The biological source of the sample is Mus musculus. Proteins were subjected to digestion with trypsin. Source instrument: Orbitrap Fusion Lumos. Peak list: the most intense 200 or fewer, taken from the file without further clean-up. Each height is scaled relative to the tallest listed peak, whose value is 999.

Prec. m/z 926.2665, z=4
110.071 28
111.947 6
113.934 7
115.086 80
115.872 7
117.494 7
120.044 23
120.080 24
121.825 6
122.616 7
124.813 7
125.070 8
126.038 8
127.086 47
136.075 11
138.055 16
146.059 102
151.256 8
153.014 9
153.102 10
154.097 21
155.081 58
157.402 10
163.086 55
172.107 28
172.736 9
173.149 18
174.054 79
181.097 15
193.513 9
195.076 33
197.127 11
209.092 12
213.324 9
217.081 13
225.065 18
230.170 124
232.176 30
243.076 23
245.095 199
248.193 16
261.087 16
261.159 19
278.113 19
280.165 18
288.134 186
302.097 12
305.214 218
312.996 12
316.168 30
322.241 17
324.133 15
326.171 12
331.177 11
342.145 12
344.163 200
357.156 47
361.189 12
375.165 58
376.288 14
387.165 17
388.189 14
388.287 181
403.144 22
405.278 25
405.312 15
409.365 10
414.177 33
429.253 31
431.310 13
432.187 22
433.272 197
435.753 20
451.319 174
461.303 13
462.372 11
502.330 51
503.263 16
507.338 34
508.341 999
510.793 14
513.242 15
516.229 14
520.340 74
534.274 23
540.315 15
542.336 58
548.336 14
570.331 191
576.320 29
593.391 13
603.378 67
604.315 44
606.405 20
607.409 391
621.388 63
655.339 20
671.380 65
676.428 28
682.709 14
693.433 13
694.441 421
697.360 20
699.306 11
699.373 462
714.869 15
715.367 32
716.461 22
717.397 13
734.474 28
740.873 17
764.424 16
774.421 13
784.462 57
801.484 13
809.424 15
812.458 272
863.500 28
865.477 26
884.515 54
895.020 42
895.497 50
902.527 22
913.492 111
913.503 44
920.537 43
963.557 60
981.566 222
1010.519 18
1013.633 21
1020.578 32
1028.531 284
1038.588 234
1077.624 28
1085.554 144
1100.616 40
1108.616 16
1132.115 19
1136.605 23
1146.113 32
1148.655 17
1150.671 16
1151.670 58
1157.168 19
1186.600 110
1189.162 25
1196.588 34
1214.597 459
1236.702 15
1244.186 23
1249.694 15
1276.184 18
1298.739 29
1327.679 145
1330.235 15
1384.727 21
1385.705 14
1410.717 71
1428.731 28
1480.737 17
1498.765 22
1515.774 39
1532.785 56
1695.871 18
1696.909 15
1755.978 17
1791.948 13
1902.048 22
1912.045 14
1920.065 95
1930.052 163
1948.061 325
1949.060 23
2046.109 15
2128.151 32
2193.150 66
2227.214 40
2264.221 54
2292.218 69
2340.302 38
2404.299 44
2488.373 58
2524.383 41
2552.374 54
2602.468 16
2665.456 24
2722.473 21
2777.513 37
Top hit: [+304.2071]-QHEITDGEITSK[+304.2071]PM[+15.9949]VLFLGPW[+3.9949]SVGK[+304.2071] 0.60 or [+304.2071]-QHEITDGEITSK[+304.2071]P[+15.9949]MVLFLGPW[+3.9949]SVGK[+304.2071] 0.25
The doubt is over which residue is modified.
Protein: Sarcalumenin (Srl, Q7TQ48)
Location: 81-105
Taxon: Mus musculus
Precursor neutral mass: 3701.037 Da
Peak annotations, taking the likeliest candidate:
ion	m/z
imm. H	110.071
imm. F	120.080
int. GP-CO	127.086
int. GP	155.081
int. TD	217.081
int. PM[+15.9949]	245.095
int. LF	261.159
int. W[+3.9949]S	278.113
int. PW[+3.9949]	288.134
int. DGE	302.097
whole tag	305.214
int. PM[+15.9949]V	344.163
int. PW[+3.9949]S-H2O	357.156
int. PW[+3.9949]S	375.165
int. TDGE	403.144
a1	405.278
int. GPW[+3.9949]S	432.187
b1	433.272
y1	451.319
int. SK[+304.2071]-H2O	502.330
y2	508.341
y7-H2O++	510.793
int. SK[+304.2071]	520.340
b7-H2O++	534.274
a2	542.336
b2	570.331
int. TSK[+304.2071]-H2O	603.378
int. PM[+15.9949]VLF	604.315
y3	607.409
int. TSK[+304.2071]	621.388
b9-H2O++	655.339
a3	671.380
y4-H2O	676.428
y4	694.441
b3	699.373
b10++	714.869
int. PM[+15.9949]VLFL	717.397
int. ITSK[+304.2071]	734.474
int. SK[+304.2071]PM[+15.9949]	764.424
a4	784.462
b4	812.458
y5	884.515
b5-H2O	895.497
b5	913.503
y6-H2O	963.557
y6	981.566
b6-H2O	1010.519
y7-H2O	1020.578
b6	1028.531
y7	1038.588
b7	1085.554
b15++	1146.113
y8	1151.670
a8	1186.600
b8-H2O	1196.588
b8	1214.597
b17++	1276.184
y9	1298.739
b9	1327.679
b10-H2O	1410.717
b10	1428.731
a12	1920.065
b12-H2O	1930.052
b12	1948.061
b12 isotope	1949.060
b14-CH4SO	2128.151
b15-CH4SO	2227.214
b16-CH4SO	2340.302
b16	2404.299